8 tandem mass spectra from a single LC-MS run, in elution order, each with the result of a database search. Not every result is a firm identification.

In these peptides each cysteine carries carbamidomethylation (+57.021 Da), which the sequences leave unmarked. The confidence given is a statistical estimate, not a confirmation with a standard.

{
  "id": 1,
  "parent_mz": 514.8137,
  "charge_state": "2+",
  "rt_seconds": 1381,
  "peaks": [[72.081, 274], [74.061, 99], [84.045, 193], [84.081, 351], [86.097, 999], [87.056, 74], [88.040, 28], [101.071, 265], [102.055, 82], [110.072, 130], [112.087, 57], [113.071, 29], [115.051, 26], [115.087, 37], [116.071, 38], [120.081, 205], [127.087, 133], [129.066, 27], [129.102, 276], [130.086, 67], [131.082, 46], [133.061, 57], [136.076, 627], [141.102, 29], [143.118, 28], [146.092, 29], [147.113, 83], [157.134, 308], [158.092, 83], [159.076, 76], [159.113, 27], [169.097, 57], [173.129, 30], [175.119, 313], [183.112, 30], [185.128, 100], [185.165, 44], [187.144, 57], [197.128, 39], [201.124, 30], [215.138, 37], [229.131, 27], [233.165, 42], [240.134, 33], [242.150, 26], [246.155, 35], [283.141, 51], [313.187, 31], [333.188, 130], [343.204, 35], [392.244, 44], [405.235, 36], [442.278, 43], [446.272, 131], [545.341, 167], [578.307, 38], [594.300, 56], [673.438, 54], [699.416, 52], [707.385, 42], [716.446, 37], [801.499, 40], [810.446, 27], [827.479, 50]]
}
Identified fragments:
mz,ion
175.119,y1 +R
246.155,y2 +A
333.188,y3 +S
446.272,y4 +L
545.341,y5 +V
716.446,y6 +K(+43.01)
185.128,b2 +AL
313.187,b3 +Q
392.244,b7^2
158.092,y1-NH3
229.131,y2-NH3
699.416,y6-NH3
827.479,y7-NH3
157.134,a2
131.082,SA-CO internal
159.076,SA internal
173.129,LS-CO internal
183.112,LS-H2O internal
201.124,LS internal
242.150,LQ internal
72.081,V immonium
84.045,Q-NH3 immonium
86.097,L/I immonium
101.071,Q immonium
112.087,R-NH3 immonium
Proposed peptide: ALQK(+43.01)VLSAR [90%]
Bonds covered: 7 of 8
Order not fixed by the main ion series: A1-L2

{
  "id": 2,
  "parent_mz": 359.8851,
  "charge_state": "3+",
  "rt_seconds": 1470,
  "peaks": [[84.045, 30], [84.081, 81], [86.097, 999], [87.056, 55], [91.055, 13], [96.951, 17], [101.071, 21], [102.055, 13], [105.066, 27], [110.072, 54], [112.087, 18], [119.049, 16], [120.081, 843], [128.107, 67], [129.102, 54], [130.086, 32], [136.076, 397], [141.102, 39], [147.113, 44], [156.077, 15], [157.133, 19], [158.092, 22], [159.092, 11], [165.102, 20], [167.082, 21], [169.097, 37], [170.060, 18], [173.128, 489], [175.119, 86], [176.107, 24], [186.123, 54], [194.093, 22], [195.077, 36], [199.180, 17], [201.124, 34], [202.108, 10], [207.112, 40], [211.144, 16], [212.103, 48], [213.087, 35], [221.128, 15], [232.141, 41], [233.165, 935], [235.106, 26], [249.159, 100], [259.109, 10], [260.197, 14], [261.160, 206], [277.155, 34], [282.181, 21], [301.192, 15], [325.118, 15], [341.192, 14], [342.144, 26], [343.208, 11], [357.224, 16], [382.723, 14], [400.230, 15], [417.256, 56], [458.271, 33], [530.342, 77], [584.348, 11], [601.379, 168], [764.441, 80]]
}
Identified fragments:
mz,ion
147.113,y1 +K
764.441,y6
382.723,y6^2
201.124,b2 +TV
129.102,y1-H2O
130.086,y1-NH3
173.128,a2
84.081,K-NH3 immonium
86.097,L/I immonium
87.056,N immonium
112.087,R-NH3 immonium
120.081,F immonium
Proposed peptide: TVIRFVTNK [15%]; alternatively IRFLALTDK at M+1 [10%]; alternatively anything else [75%]

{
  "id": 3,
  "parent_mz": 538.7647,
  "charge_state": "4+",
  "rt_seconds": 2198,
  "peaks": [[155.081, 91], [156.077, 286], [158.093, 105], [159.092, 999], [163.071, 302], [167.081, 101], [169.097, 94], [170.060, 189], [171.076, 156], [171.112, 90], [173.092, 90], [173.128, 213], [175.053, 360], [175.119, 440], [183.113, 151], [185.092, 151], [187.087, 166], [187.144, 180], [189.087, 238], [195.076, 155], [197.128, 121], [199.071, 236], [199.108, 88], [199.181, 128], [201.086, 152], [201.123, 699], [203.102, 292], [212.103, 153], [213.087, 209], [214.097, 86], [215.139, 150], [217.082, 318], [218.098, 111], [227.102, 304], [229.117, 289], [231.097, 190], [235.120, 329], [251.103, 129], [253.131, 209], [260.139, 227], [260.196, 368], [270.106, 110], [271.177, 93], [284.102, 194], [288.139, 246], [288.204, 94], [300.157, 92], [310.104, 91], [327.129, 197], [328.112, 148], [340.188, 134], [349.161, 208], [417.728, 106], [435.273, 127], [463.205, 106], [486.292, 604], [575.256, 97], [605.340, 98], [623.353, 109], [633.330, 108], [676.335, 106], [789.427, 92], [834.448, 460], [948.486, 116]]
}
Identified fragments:
mz,ion
260.196,y2 +LK
486.292,y4 +PE
623.353,y5 +H
834.448,y7 +PN
417.728,y7^2
948.486,y8 +N
229.117,b2 +VE
605.340,y5-H2O
201.123,a2
340.188,PEL internal
349.161,PNH internal
463.205,NPNH internal
575.256,PNHPE internal
159.092,W immonium
Proposed peptide: VESEAGLTETWNPNHPELK at M+1 [90%]
Bonds covered: 6 of 18
Order not fixed by the main ion series: V1-E2, S3-W11, P13-N14, P16-E17, L18-K19

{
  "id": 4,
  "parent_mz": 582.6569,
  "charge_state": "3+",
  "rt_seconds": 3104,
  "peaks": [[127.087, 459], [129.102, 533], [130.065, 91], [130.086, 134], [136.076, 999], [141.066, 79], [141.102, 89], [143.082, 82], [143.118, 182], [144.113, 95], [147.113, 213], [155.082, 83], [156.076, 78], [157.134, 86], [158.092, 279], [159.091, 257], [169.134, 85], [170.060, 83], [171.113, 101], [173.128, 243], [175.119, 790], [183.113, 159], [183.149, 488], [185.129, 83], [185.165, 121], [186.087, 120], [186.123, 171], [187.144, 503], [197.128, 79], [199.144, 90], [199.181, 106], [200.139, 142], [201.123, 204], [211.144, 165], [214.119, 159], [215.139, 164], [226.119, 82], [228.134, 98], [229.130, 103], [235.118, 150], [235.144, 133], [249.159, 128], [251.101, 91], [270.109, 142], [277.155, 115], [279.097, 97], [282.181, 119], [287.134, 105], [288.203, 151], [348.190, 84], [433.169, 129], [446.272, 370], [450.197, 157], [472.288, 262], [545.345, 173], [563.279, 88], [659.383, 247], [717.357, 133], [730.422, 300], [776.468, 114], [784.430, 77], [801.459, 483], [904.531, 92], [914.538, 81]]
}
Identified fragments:
mz,ion
175.119,y1 +R
446.272,y4 +SLA
545.345,y5 +V
659.383,y6 +N
730.422,y7 +A
801.459,y8 +A
914.538,y9 +I
287.134,b2 +K(+43.01)D
450.197,b3 +Y
563.279,b4 +L
158.092,y1-NH3
229.130,y2-NH3
784.430,y8-NH3
270.109,b2-NH3
433.169,b3-NH3
717.357,b6-H2O
144.113,a1
282.181,PIA internal
348.190,YLA internal
136.076,Y immonium
Proposed peptide: K(+43.01)DYLATPIAANVSLAR [65%]; alternatively (+43.01)-KDYLATPIAANVSLAR [25%]

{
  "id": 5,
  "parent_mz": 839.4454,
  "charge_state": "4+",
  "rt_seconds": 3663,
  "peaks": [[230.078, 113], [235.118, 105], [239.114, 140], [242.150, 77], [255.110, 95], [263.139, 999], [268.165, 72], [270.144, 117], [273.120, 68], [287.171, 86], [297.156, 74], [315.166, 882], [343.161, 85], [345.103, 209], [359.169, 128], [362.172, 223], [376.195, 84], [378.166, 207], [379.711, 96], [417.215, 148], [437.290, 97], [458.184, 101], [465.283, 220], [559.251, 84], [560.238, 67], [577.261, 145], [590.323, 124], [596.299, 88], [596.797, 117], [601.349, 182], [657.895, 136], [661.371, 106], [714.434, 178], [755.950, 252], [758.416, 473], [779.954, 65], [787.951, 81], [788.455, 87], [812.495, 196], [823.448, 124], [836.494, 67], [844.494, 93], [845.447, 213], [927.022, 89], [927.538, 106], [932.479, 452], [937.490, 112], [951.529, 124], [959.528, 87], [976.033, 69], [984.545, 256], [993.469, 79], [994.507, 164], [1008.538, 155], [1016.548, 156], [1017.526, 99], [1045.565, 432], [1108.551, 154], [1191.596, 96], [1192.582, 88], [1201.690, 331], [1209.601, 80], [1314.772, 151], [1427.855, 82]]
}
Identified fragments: no ion series assigned
Proposed peptide: not identified

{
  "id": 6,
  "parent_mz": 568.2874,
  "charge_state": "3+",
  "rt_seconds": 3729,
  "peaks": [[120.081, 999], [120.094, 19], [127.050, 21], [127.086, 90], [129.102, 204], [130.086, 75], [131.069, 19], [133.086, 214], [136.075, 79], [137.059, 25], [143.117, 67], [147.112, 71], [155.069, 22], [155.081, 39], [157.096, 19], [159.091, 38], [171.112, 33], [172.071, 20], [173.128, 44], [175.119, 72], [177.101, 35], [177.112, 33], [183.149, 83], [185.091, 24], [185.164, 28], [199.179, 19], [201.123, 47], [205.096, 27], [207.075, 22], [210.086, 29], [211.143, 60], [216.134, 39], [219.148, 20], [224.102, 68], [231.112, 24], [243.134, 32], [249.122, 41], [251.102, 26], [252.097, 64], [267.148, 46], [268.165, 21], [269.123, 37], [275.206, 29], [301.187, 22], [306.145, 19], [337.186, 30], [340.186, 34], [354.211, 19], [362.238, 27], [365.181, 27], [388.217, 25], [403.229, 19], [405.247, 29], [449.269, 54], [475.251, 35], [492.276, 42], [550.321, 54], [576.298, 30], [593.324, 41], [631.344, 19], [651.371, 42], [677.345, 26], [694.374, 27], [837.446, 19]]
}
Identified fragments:
mz,ion
147.112,y1 +K
405.247,y3 +SK(+43.01)
492.276,y4 +S
593.324,y5 +T
694.374,y6 +T
172.071,b2 +NG
269.123,b3 +P
129.102,y1-H2O
130.086,y1-NH3
301.187,y2-NH3
388.217,y3-NH3
475.251,y4-NH3
576.298,y5-NH3
677.345,y6-NH3
252.097,b3-NH3
365.181,b4-NH3
127.086,GP-CO internal
155.081,GP internal
177.101,FG-CO internal
183.149,PL-CO internal
205.096,FG internal
211.143,PL internal
231.112,FT-H2O internal
243.134,LE internal
249.122,FT internal
268.165,GPL internal
306.145,GFT internal
340.186,PLE internal
120.081,F immonium
Proposed peptide: NGPLEFFGFTTSSK(+43.01)K [85%]; alternatively anything else [15%]
Bonds covered: 7 of 14
Order not fixed by the main ion series: N1-G2, L4-F9, S13-K14

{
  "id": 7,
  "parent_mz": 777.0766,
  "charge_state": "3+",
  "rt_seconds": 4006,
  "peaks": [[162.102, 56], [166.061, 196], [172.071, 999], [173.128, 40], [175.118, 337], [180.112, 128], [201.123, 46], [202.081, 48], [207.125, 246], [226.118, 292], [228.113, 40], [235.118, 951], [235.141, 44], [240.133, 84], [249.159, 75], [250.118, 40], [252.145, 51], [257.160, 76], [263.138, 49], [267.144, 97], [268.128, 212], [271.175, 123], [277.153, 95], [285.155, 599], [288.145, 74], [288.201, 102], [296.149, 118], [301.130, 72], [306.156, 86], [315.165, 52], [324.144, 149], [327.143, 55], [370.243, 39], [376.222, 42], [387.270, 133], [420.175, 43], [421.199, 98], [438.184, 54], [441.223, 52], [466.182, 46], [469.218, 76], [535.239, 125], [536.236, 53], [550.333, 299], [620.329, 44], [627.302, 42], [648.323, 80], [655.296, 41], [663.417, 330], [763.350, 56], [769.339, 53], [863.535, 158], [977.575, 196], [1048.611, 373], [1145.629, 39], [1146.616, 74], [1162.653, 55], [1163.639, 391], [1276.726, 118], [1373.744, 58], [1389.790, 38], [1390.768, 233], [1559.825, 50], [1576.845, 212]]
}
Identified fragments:
mz,ion
175.118,y1 +R
288.201,y2 +I
387.270,y3 +V
550.333,y4 +Y
663.417,y5 +L
863.535,y7 +SL
977.575,y8 +N
1048.611,y9 +A
1163.639,y10 +N(+0.98)
1276.726,y11 +I
1390.768,y12 +N
1576.845,y13 +W
172.071,b2 +NG
285.155,b3 +I
271.175,y2-NH3
370.243,y3-NH3
1145.629,y10-H2O
1146.616,y10-NH3
1373.744,y12-NH3
1559.825,y13-NH3
267.144,b3-H2O
268.128,b3-NH3
257.160,a3
173.128,SL-CO internal
201.123,SL internal
202.081,NS internal
207.125,PH-CO internal
235.118,PH internal
249.159,IY-CO internal
263.138,YV internal
277.153,IY internal
296.149,HW-CO internal
301.130,WN internal
306.156,APH internal
315.165,NSL internal
324.144,HW internal
376.222,LYV internal
421.199,PHW internal
438.184,HWN internal
469.218,YAPH internal
535.239,PHWN internal
648.323,PHWNI internal
763.350,PHWNIN(+0.98) internal
Proposed peptide: NGIYAPHWNIN(+0.98)ANSLLYVIR [98%]
Bonds covered: 14 of 19
Order not fixed by the main ion series: N1-G2, Y4-H7, S14-L15

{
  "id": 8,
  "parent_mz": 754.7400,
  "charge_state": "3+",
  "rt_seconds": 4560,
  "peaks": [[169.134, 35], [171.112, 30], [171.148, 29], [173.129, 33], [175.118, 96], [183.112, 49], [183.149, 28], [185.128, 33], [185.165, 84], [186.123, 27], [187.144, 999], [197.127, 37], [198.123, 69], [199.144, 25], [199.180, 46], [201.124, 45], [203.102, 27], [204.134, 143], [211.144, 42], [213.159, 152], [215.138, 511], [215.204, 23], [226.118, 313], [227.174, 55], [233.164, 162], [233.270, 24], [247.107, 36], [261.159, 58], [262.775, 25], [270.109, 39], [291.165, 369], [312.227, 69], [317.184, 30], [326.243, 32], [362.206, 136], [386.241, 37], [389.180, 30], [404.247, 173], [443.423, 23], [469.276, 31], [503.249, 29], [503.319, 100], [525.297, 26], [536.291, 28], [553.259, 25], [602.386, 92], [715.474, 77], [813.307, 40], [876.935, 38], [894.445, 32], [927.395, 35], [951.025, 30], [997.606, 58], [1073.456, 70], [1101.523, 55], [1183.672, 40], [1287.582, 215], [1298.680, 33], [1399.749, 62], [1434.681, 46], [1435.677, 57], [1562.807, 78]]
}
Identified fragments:
mz,ion
204.134,y2 +GK
291.165,y3 +S
404.247,y4 +L
503.319,y5 +V
602.386,y6 +V
715.474,y7 +L
1183.672,y11
1298.680,y12 +D
1399.749,y13 +T
1562.807,y14 +Y
215.138,b2 +TL
362.206,b3 +F
1287.582,b11
186.123,y2-H2O
386.241,y4-H2O
197.127,b2-H2O
187.144,a2
171.148,VV-CO internal
173.129,LS-CO internal
183.112,LS-H2O internal
183.149,LP-CO internal
185.165,LV-CO internal
198.123,PQ-CO internal
199.144,VV internal
199.180,IL-CO internal
201.124,LS internal
211.144,LP internal
213.159,LV internal
226.118,PQ internal
227.174,IL internal
233.164,LF-CO internal
261.159,LF internal
312.227,LVV internal
326.243,ILV internal
389.180,PQY internal
Proposed peptide: TLFLPQYTDADFILVVLSGK + a sodium ion in place of a proton (+21.982 Da) (site open) [45%]; alternatively TIFLPQYTDADFILVVLSGK, carrying a sodium ion in place of a proton (+21.982 Da) at an undetermined site [45%]

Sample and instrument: Protease for the digest: trypsin. The experiment used HCD for fragmentation.